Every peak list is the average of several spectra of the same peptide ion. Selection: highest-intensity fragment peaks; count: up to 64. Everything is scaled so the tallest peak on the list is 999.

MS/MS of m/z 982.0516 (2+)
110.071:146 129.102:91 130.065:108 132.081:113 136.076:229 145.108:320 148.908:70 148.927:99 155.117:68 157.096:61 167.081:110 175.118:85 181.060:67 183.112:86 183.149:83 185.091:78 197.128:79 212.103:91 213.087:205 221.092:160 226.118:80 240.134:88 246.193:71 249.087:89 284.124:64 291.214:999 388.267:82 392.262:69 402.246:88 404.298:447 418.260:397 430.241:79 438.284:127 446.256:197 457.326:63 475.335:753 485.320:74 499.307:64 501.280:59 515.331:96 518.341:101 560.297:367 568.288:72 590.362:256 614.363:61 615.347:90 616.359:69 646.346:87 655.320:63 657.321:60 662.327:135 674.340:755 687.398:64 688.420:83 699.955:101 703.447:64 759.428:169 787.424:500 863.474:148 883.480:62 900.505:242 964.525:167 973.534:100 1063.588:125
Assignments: y1 = 291.21, y2 = 404.30, y3 = 475.34, y4 = 590.36, y5 = 703.45, y6 = 863.47, y7 = 964.53, y8 = 1063.59, y12 2+ = 759.43, b3 = 446.26, b4 = 560.30, b5 = 674.34, b6 = 787.42, b7 = 900.51, y3-H2O = 457.33, b7-NH3 = 883.48, a3 = 418.26, a5 = 646.35, parent-NH3 2+ = 973.53, tag ion = 145.11
Potential peptides:
1) [+144.1021]-MGINNLIVTC[+57.0215]IDALK[+144.1021] 99%
PTMs: an iTRAQ 4-plex tag on the N-terminus, carbamidomethylation on C10 and an iTRAQ 4-plex tag on K15 | Monoisotopic mass: 1962.0886 Da | Bonds covered: 12 of 14 | Residues the ladder does not order: M1-I3

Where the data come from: Species of origin: Plasmodium falciparum. Fragmentation: HCD.